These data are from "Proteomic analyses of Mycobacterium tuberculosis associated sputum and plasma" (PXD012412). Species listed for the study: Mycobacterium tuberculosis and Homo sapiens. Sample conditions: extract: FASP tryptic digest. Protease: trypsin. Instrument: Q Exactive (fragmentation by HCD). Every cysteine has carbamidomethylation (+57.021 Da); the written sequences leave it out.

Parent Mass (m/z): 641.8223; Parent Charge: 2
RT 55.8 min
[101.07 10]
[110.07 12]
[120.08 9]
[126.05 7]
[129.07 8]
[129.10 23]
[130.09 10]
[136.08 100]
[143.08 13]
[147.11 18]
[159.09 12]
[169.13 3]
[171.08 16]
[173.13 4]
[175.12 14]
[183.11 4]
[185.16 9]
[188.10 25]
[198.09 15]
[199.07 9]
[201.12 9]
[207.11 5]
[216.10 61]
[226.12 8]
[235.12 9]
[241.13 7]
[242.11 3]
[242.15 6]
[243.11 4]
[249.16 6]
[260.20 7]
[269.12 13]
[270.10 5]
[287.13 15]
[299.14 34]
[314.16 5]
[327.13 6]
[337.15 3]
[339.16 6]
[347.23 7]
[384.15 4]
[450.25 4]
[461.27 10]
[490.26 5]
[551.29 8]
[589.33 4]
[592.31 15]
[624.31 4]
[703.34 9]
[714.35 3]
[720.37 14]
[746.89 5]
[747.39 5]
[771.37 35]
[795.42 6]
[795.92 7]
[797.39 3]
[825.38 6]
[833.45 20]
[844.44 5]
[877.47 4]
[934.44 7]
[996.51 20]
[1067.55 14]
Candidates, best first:
* NTAYLQMNSLK (prob. 0.99)
Modifications: none
Monoisotopic mass: 1281.6387 Da
Bonds covered: 9 of 10
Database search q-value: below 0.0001
From protein: Immunoglobulin heavy variable 3-73 (IGHV3-73, A0A0B4J1V6)
Taxon: Homo sapiens
Residues whose order the peaks leave open: N1-T2
Assignments: 136.08 is imm. Y, 216.10 is b2, 188.10 is a2, 129.10 is y1-H2O, 833.45 is y7, 996.51 is y8, 147.11 is y1, 198.09 is b2-H2O, 592.31 is y5, 287.13 is b3, 720.37 is y6, 1067.55 is y9, 269.12 is b3-H2O, 101.07 is imm. Q, 130.09 is y1-NH3, 461.27 is y4, 201.12 is internal-SL, 199.07 is b2-NH3, 703.34 is y6-NH3, 260.20 is y2, 347.23 is y3, 242.15 is internal-LQ, 270.10 is b3-NH3, 173.13 is internal-SL-CO, 183.11 is internal-SL-H2O